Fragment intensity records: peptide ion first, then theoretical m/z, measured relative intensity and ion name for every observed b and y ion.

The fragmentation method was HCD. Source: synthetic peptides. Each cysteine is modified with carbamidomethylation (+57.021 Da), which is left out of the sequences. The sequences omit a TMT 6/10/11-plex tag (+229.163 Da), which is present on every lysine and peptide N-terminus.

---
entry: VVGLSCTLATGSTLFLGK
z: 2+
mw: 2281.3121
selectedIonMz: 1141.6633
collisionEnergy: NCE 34
productMz: [329.239, 376.276, 428.307, 433.297, 485.328, 546.381, 598.413, 685.445, 693.450, 806.534, 845.475, 907.581, 946.523, 994.613, 1051.635, 1059.607, 1130.644, 1152.683, 1223.720, 1231.692, 1336.804, 1375.745, 1437.851, 1476.793, 1589.877, 1597.882, 1684.914, 1736.945, 1855.020]
I: [100, 49, 78, 96, 55, 57, 75, 40, 53, 17, 25, 22, 33, 10, 43, 43, 39, 51, 44, 17, 24, 7, 21, 8, 11, 11, 19, 9, 8]
ion: ["b1", "y1", "b2", "y2", "b3", "y3", "b4", "b5", "y4", "y5", "b6", "y6", "b7", "y7", "y8", "b8", "b9", "y9", "y10", "b10", "y11", "b12", "y12", "b13", "b14", "y13", "y14", "b15", "y16"]

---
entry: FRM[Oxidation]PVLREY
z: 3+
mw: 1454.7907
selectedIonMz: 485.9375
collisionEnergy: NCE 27
productMz: [182.081, 267.173, 340.691, 438.752, 495.294, 533.340, 580.309, 679.377, 776.430, 777.428]
I: [12, 50, 25, 12, 12, 12, 62, 12, 100, 25]
ion: ["y1", "b2^2", "b3^2", "b5^2", "b6^2", "b2", "y4", "y5", "y6", "b4"]

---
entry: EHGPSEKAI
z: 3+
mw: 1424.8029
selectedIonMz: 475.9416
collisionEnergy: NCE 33
productMz: [132.102, 203.139, 248.639, 277.150, 325.677, 359.213, 369.193, 433.714, 437.266, 465.777, 496.272, 553.293, 560.397, 612.343, 647.861, 689.440, 776.472, 873.524, 930.546]
I: [3, 8, 45, 47, 17, 37, 28, 55, 37, 8, 90, 100, 52, 12, 8, 30, 53, 12, 7]
ion: ["y1", "y2", "b2^2", "b3^2", "b4^2", "b1", "b5^2", "b6^2", "y6^2", "y7^2", "b2", "b3", "y3", "b7^2", "b8^2", "y4", "y5", "y6", "y7"]

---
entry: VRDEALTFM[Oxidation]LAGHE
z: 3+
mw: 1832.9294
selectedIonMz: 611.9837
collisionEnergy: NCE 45
productMz: [148.060, 243.174, 285.119, 300.687, 329.239, 342.141, 365.208, 400.727, 413.178, 457.269, 485.340, 507.793, 526.262, 581.327, 600.367, 654.845, 711.387, 729.409, 800.446, 913.530, 1014.578, 1161.646]
I: [8, 5, 69, 35, 6, 29, 36, 25, 14, 34, 3, 100, 6, 100, 12, 23, 2, 10, 12, 11, 16, 9]
ion: ["y1", "b2^2", "y2", "b3^2", "b1", "y3", "b4^2", "b5^2", "y4", "b6^2", "b2", "b7^2", "y5", "b8^2", "b3", "b9^2", "b10^2", "b4", "b5", "b6", "b7", "b8"]

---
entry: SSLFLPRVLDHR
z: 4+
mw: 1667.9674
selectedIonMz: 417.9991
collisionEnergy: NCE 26
productMz: [156.593, 175.119, 298.175, 312.178, 317.202, 335.870, 384.893, 404.234, 427.205, 446.759, 503.301, 515.816, 517.318, 540.289, 565.350, 576.835, 639.357, 664.387, 679.406, 777.471]
I: [2, 9, 7, 83, 3, 4, 1, 53, 2, 100, 38, 2, 64, 1, 2, 47, 1, 56, 2, 1]
ion: ["y2^2", "y1", "y7^3", "y2", "b1", "y8^3", "y9^3", "b2", "y3", "y7^2", "y8^2", "b7^2", "b3", "y4", "b8^2", "y9^2", "y5", "b4", "b10^2", "b5"]

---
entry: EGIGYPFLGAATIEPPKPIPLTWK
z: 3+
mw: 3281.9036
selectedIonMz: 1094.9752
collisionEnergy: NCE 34
productMz: [359.213, 376.276, 416.234, 529.318, 562.355, 586.340, 663.403, 720.971, 749.403, 769.497, 818.024, 873.540, 882.545, 993.524, 1083.676, 1100.625, 1106.608, 1205.693, 1234.667, 1267.761, 1305.704, 1406.752, 1537.987, 1635.040, 1648.878]
I: [4, 9, 5, 9, 5, 8, 6, 3, 30, 7, 100, 22, 4, 7, 18, 10, 6, 4, 6, 4, 4, 3, 3, 10, 9]
ion: ["b1", "y1", "b2", "b3", "y2", "b4", "y3", "y8^2", "b5", "y9^2", "y10^2", "y5", "y11^2", "b7", "y7", "b17^2", "b8", "b19^2", "b10", "y19^2", "b11", "b12", "y9", "y10", "b14"]

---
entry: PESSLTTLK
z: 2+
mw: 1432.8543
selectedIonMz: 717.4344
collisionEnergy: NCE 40
productMz: [327.223, 376.276, 456.266, 489.360, 543.298, 590.407, 630.330, 691.455, 743.414, 804.539, 844.461, 891.571, 945.509, 978.603, 1058.593, 1107.646]
I: [3, 100, 63, 36, 30, 32, 51, 31, 29, 10, 23, 8, 16, 12, 6, 4]
ion: ["b1", "y1", "b2", "y2", "b3", "y3", "b4", "y4", "b5", "y5", "b6", "y6", "b7", "y7", "b8", "y8"]

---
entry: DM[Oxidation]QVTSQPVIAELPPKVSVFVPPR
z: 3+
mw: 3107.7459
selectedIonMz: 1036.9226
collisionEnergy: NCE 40
productMz: [175.119, 272.172, 345.197, 369.224, 468.293, 492.233, 615.361, 620.291, 629.398, 677.924, 714.430, 719.360, 726.450, 782.992, 801.462, 820.407, 883.032, 900.530, 907.439, 1035.498, 1231.619, 1257.788, 1354.841, 1451.894, 1564.978, 1694.020, 1765.057, 1878.141]
I: [20, 4, 23, 40, 7, 8, 6, 23, 3, 21, 4, 38, 74, 4, 12, 25, 2, 10, 15, 77, 11, 4, 31, 100, 11, 5, 8, 3]
ion: ["y1", "y2", "b1", "y3", "y4", "b2", "y5", "b3", "y9^2", "y10^2", "y6", "b4", "y11^2", "y12^2", "y7", "b5", "y14^2", "y8", "b6", "b7", "b9", "y9", "y10", "y11", "y12", "y13", "y14", "y15"]

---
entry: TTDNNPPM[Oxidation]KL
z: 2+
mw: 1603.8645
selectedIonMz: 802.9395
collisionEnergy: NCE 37
productMz: [331.218, 415.754, 432.266, 489.360, 547.292, 636.395, 661.335, 733.448, 737.392, 775.378, 830.501, 872.431, 944.544, 1058.587, 1274.661]
I: [27, 4, 13, 18, 85, 3, 37, 9, 6, 100, 30, 15, 4, 6, 3]
ion: ["b1", "y5^2", "b2", "y2", "b3", "y3", "b4", "y4", "b9^2", "b5", "y5", "b6", "y6", "y7", "y9"]

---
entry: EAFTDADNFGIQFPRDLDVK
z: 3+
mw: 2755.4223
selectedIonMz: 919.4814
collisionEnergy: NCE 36
productMz: [359.213, 376.276, 430.250, 475.344, 536.322, 577.318, 590.371, 609.856, 673.885, 678.366, 703.455, 758.938, 793.393, 818.482, 832.472, 864.430, 889.494, 969.981, 979.457, 982.526, 1027.495, 1040.039, 1071.636, 1090.563, 1093.500, 1141.550, 1164.097, 1191.084, 1199.616, 1297.590, 1346.763]
I: [64, 72, 42, 100, 18, 30, 9, 6, 7, 16, 29, 9, 63, 13, 13, 15, 86, 8, 67, 53, 12, 13, 13, 18, 29, 51, 15, 8, 21, 21, 9]
ion: ["b1", "y1", "b2", "y2", "y7^2", "b3", "y3", "y8^2", "y9^2", "b4", "y4", "y11^2", "b5", "y5", "y12^2", "b6", "y13^2", "b15^2", "b7", "y15^2", "b16^2", "y16^2", "y7", "y17^2", "b8", "b18^2", "y18^2", "b19^2", "y19^2", "b10", "y9"]

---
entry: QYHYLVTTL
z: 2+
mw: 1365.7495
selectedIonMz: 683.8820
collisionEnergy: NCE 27
productMz: [233.150, 334.197, 411.211, 433.266, 467.753, 517.287, 521.292, 546.350, 567.811, 618.335, 658.351, 821.414, 934.498, 1033.567, 1134.615]
I: [10, 9, 48, 3, 87, 100, 3, 2, 37, 16, 14, 11, 16, 16, 2]
ion: ["y2", "y3", "b4^2", "y4", "b5^2", "b6^2", "b2", "y5", "b7^2", "b8^2", "b3", "b4", "b5", "b6", "b7"]

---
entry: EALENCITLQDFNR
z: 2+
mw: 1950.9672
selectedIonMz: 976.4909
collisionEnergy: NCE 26
productMz: [175.119, 289.162, 359.213, 430.250, 436.230, 543.334, 551.257, 672.377, 679.316, 786.419, 792.400, 893.448, 946.450, 1006.532, 1059.534, 1160.582, 1166.562, 1273.666, 1280.605, 1401.724, 1409.648, 1516.751, 1522.732, 1593.769, 1663.820, 1777.863]
I: [23, 7, 48, 38, 100, 39, 18, 47, 16, 20, 15, 32, 21, 13, 34, 22, 15, 18, 39, 14, 29, 51, 19, 28, 4, 7]
ion: ["y1", "y2", "b1", "b2", "y3", "b3", "y4", "b4", "y5", "b5", "y6", "y7", "b6", "y8", "b7", "b8", "y9", "b9", "y10", "b10", "y11", "b11", "y12", "y13", "b12", "b13"]